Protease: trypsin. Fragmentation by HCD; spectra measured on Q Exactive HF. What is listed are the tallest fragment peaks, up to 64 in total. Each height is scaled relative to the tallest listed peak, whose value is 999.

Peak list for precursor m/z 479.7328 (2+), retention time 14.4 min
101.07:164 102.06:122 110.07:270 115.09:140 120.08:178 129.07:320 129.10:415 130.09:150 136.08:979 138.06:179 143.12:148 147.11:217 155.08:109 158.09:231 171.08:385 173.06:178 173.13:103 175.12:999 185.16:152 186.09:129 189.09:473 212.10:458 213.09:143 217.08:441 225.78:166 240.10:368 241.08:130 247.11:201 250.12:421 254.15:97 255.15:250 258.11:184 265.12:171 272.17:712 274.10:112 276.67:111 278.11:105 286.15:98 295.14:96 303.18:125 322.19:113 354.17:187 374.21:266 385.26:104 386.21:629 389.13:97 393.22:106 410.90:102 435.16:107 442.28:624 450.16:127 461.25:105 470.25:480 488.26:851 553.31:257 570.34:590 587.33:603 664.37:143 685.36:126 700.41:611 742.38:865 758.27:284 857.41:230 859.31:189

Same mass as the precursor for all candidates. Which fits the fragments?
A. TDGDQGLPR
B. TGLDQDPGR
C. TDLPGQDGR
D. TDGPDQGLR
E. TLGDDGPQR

Final answer: A, TDGDQGLPR.

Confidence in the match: confident, 99%
What each peak is: 175.12: y1, 272.17: y2, 385.26: y3, 442.28: y4, 570.34: y5, 685.36: y6, 742.38: y7, 857.41: y8, 217.08: b2, 274.10: b3, 389.13: b4, 158.09: y1-NH3, 255.15: y2-NH3, 553.31: y5-NH3, 189.09: a2, 101.07: immonium Q